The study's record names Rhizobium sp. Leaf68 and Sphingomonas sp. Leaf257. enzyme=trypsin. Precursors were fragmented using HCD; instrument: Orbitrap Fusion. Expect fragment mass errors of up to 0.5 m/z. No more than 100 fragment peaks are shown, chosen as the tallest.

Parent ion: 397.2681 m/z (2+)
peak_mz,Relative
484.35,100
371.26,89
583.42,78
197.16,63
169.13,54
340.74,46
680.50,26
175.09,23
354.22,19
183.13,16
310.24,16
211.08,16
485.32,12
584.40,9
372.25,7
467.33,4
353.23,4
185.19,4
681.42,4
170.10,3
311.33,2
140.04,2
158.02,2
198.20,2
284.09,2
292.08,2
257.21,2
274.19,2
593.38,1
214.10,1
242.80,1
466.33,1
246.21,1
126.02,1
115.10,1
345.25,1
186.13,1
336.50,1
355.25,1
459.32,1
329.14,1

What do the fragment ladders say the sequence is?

The precursor is at m/z 397.2681, its charge is 2+, and its neutral mass is 792.522 Da.

Reading from the C-terminal end, the y series starts at water plus a proton (19.018):
y1 175.09: +156.07 = R
y3 371.26: +196.17 = a gap (could be P + V, in either order)
y4 484.35: +113.09 = L/I
y5 583.42: +99.07 = V
y6 680.50: +97.08 = P
Step from the final y ion to the whole peptide (MH+): 113.03 = L/I

b ladder, read from the N-terminal end, beginning with a proton (1.007):
b2 211.08: +210.07 = a gap (could be L/I + P, in either order)
b3 310.24: +99.16 = V

So far the sequence reads LPVL[gap 196.17]R, with masses in place of the unread parts. Mass does not tell L from I, so L stands for either.

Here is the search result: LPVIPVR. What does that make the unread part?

196.17 = PV (calculated 196.121)
Total: 792.522 Da calculated, 792.522 Da from the precursor.

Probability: 99%
Assignments:
  175.09 y1
  371.26 y3
  484.35 y4
  583.42 y5
  680.50 y6
  340.74 y6(2+)
  211.08 b2
  310.24 b3
  353.23 y3-H2O
  354.22 y3-NH3
  467.33 y4-NH3
  183.13 a2
  355.25 y3-NH3+i
  372.25 y3+i
  485.32 y4+i
  584.40 y5+i
  681.42 y6+i